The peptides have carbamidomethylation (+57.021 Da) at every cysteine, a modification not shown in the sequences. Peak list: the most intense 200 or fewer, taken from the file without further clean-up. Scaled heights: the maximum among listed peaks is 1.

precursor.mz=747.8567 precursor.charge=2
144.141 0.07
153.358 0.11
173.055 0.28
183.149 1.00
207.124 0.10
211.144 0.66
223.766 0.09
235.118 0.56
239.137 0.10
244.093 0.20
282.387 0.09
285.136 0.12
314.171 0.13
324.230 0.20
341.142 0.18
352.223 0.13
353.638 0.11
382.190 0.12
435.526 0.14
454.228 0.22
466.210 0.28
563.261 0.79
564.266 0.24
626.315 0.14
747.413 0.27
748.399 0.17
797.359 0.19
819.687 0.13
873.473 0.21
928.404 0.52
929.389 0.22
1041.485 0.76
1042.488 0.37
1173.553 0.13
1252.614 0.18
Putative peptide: EPNLCLVM[Oxidation]EFAR, 50%; EPNLLCVM[Oxidation]EFAR, 5%
Measured neutral mass: 1493.699 Da
Ion assignments (best match): {"341.14": "b3", "454.23": "b4", "1041.49": "y8", "1042.49": "y8 M+1"}

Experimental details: Sample species: Homo sapiens. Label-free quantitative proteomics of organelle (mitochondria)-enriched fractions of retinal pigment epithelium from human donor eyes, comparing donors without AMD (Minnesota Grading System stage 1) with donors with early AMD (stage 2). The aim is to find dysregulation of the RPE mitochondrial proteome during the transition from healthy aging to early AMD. The sample: material: retinal pigment epithelium, organelle-enriched fraction; clinical group: early AMD (Minnesota Grading System stage 2). The digesting enzyme was trypsin. Instrument: Orbitrap Fusion Lumos.